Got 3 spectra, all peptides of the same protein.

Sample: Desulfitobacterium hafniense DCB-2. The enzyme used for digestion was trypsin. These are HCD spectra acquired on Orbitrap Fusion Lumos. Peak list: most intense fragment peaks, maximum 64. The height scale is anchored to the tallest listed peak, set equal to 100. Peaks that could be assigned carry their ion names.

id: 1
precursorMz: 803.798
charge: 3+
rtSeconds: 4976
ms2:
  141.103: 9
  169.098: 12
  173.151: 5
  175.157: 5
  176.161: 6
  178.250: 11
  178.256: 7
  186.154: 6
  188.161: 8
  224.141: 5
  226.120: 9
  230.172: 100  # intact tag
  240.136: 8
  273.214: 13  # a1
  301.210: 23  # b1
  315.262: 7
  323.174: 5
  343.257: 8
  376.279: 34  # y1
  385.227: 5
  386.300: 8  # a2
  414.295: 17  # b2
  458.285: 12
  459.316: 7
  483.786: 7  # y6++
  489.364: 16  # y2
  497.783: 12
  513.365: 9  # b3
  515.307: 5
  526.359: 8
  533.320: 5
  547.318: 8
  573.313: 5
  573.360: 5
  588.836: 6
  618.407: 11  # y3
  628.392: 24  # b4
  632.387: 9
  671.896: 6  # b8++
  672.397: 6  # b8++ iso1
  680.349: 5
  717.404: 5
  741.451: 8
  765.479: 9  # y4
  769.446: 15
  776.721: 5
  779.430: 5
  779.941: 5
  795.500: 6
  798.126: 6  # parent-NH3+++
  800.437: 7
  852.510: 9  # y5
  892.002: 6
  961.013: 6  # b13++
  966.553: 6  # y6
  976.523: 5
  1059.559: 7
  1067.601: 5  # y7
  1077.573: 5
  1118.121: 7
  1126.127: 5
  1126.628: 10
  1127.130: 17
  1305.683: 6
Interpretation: (+229.16)-AIVDK(+229.16)ENNTNSFEIK(+229.16) (99%)

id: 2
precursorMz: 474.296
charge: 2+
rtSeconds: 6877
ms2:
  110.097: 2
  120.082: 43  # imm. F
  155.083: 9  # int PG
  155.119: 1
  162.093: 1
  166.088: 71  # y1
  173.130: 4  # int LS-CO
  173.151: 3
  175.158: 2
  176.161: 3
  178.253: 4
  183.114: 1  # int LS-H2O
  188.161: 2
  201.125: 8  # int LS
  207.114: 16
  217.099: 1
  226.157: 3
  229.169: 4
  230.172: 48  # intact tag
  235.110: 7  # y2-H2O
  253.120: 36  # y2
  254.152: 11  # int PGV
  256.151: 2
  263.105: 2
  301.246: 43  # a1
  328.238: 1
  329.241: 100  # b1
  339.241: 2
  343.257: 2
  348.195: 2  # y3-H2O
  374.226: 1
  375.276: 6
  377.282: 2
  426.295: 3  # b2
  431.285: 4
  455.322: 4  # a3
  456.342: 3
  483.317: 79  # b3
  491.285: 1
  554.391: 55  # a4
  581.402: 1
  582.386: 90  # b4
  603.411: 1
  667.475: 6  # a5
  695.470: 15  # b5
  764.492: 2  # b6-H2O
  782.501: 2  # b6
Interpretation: (+229.16)-VPGVLSF (98%)

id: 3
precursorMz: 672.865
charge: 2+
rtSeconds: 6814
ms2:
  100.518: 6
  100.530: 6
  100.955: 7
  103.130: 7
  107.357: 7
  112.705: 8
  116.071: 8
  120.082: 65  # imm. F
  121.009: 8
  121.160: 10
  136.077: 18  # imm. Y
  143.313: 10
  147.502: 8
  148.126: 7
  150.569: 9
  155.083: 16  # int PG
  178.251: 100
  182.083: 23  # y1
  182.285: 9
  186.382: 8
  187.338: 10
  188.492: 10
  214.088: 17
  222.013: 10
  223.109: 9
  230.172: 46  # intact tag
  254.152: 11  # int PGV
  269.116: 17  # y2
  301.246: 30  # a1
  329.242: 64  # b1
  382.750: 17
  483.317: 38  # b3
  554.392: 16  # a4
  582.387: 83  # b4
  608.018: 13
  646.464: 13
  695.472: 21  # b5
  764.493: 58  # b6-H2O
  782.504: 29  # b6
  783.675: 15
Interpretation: (+229.16)-VPGVLSFM(+15.99)SY (99%)

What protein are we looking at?
Cytochrome bd ubiquinol oxidase subunit I (Dhaf_1310, B8G248).

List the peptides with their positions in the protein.
AIVDKENNTNSFEIK (269-283), VPGVLSF (284-290), VPGVLSFMSY (284-293).

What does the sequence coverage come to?
Sequence coverage is 5% (25 of 462 residues).